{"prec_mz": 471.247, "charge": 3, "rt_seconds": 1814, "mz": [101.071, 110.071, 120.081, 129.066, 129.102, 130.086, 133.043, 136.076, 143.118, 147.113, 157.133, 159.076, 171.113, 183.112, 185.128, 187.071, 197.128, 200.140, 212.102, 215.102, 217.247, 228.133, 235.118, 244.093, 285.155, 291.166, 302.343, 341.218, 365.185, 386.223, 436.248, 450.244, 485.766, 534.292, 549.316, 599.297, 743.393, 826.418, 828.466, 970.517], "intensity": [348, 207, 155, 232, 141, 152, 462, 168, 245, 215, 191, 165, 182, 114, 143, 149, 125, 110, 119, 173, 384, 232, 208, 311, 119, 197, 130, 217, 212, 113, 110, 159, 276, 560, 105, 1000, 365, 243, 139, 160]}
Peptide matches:
* LAC(cam)PGGIGHVQFR: 0.99
Elemental formula: C62H98N20O16S; Calculated mass: 1410.7190 Da; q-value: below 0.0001; From protein: Uncharacterized protein (QR46_0454, A0A132NZI1); Residues: 98-110; Taxon: Giardia duodenalis; Precursor neutral mass: 1410.719 Da
Identified fragments: 101.071 = immonium Q; 110.071 = immonium H; 120.081 = immonium F; 133.043 = immonium C(cam); 157.133 = a(2); 185.128 = b(2); 212.102 = int(PGG); 285.155 = int(GGIG); 450.244 = y(3); 485.766 = y(9) 2+; 534.292 = y(10) 2+; 549.316 = y(4); 743.393 = y(6); 970.517 = y(9)
Probably co-isolated: GAVDAGLNIPHSMK (3+), giving 129.066 = b(2); 147.113 = y(1); 228.133 = b(3); 365.185 = y(3); 599.297 = y(5); 826.418 = y(7)

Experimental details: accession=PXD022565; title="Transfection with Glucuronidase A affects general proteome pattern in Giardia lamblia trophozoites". Sample species: Giardia duodenalis assemblage B. Experimental condition: strain: WBC6; material: trophozoites; genotype: wild type (untransfected); medium: modified TYI-S-33. The digesting enzyme was trypsin. Fragmentation by HCD; spectra measured on Q Exactive HF.